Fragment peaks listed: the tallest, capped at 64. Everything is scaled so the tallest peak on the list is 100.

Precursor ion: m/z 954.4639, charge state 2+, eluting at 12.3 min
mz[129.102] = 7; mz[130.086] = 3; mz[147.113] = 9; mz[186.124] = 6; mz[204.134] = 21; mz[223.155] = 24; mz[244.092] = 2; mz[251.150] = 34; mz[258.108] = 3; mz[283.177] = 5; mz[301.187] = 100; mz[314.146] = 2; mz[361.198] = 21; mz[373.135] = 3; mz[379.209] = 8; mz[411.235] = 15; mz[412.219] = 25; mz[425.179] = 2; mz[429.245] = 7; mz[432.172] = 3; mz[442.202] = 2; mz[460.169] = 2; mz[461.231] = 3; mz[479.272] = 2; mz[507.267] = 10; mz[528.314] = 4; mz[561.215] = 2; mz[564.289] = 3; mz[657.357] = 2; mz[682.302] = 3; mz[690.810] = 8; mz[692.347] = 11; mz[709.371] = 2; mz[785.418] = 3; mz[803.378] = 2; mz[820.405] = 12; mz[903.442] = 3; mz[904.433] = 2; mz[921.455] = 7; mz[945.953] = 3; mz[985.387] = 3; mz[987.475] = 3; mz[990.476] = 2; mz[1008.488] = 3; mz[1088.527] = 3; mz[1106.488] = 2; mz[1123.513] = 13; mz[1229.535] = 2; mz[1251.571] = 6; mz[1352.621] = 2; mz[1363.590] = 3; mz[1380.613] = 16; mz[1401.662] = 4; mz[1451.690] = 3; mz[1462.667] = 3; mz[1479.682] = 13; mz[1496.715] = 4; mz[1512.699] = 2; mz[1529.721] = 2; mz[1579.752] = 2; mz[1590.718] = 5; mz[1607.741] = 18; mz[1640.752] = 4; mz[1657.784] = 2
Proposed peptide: HLQQGQQTSDQEVQPGK - near certain
Mods: none
Mass error: -0.0 ppm
Matched intensity: 97%
Protein: Transcription factor Sp4 (SP4, Q02446)
Species: Homo sapiens
Precursor neutral mass: 1906.913 Da
Stretches of unproven order: H1-L2
Peak identities:
y1-H2O: 129.102
y1-NH3: 130.086
y1: 147.113
y2-H2O: 186.124
y2: 204.134
a2: 223.155
internal DQ: 244.092
b2: 251.150
internal QE: 258.108
y3-H2O: 283.177
y3: 301.187
internal QQG: 314.146
b3-H2O: 361.198
internal DQE: 373.135
b3: 379.209
y4-H2O: 411.235
y4-NH3: 412.219
y4: 429.245
internal QTSD: 432.172
internal QQGQ: 442.202
internal SDQE: 460.169
b8 2+: 461.231
a4: 479.272
b4: 507.267
y5: 528.314
b5: 564.289
y6: 657.357
b12-NH3 2+: 682.302
b12 2+: 690.810
b6: 692.347
y7: 785.418
b7-NH3: 803.378
b7: 820.405
b8-H2O: 903.442
b8-NH3: 904.433
b8: 921.455
precursor-NH3 2+: 945.953
y9: 987.475
b9-H2O: 990.476
b9: 1008.488
y10: 1088.527
b10-NH3: 1106.488
b10: 1123.513
b11: 1251.571
a12: 1352.621
b12-NH3: 1363.590
b12: 1380.613
y13: 1401.662
a13: 1451.690
b13-NH3: 1462.667
b13: 1479.682
y14-NH3: 1512.699
y14: 1529.721
a14: 1579.752
b14-NH3: 1590.718
b14: 1607.741
y15-NH3: 1640.752
y15: 1657.784

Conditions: The origin of the sample is Homo sapiens. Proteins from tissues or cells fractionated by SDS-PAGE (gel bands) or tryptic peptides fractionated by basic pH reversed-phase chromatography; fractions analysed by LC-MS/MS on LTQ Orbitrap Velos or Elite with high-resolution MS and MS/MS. Experimental condition: clinical group: histologically normal; time: adult; material: CD4+ T cells; extract: basic reversed-phase peptide fractionation; method: basic reversed-phase fractionation, LTQ Orbitrap Elite; fraction: 06. Fragmentation = HCD.